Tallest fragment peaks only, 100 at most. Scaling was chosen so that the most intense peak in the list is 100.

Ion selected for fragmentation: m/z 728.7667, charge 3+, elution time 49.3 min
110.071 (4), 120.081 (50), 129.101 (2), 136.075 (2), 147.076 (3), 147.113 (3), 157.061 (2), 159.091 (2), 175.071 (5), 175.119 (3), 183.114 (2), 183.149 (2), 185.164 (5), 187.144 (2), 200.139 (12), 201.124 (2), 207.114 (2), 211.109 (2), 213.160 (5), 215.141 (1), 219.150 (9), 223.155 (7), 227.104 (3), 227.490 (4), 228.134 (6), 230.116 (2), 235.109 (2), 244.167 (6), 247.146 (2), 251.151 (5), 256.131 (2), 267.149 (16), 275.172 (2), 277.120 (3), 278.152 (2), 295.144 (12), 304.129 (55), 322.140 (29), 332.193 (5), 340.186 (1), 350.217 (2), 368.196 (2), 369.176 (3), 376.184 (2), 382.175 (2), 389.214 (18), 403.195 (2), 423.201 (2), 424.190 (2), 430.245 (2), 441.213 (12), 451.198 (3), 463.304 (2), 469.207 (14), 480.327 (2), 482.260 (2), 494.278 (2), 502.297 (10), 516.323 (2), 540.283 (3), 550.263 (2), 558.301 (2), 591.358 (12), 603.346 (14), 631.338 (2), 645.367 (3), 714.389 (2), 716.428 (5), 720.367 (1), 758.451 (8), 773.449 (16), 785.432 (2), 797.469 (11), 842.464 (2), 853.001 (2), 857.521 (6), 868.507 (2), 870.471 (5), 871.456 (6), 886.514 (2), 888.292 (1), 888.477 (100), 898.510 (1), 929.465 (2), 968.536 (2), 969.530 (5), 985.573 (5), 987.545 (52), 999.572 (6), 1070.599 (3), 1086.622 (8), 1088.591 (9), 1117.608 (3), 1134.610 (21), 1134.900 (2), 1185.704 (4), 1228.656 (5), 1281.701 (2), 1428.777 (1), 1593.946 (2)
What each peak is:
175.119,y1 +R
516.323,y4 +VNK
645.367,y5 +E
758.451,y6 +I
857.521,y7 +V
985.573,y8 +Q
1086.622,y9 +T
1185.704,y10 +V
1593.946,y14
797.469,y14^2+
251.151,b2 +HI
350.217,b3 +V
463.304,b4 +L
591.358,b5 +Q
886.514,b8 +PPT
968.536,y8-NH3
853.001,y15-NH3^2+
868.507,b8-H2O
223.155,a2
110.071,imm H
Top candidate: HIVLQPPTIVTQVIEVNKR 0.90
PTMs: none; Chemical formula: C99H170N28O27; Explained intensity: 13%; Bonds covered: 13 of 18; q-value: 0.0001; Source protein: Collagen alpha-3(VI) chain (COL6A3, E1BB91); Protein positions: 425-443; Observed mass: 2183.278 Da; Residues whose order the peaks leave open: H1-I2, P6-T8, V16-K18
Apparently also in the isolation window: SSFFVNGLTLGGQK (2+, m/z 727.89): y1 147.113, b2 175.071, y2 275.172, b3 322.140, y3 332.193, y4 389.214, b4 469.207, y5 502.297, y6 603.346, y7 716.428, y8 773.449

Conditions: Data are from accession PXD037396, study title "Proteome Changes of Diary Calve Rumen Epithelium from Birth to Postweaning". Sample: Bos taurus. Experimental condition: strain: Holstein; material: rumen epithelium. The protease here was trypsin. The spectra come from Q Exactive HF, and fragmentation was by HCD.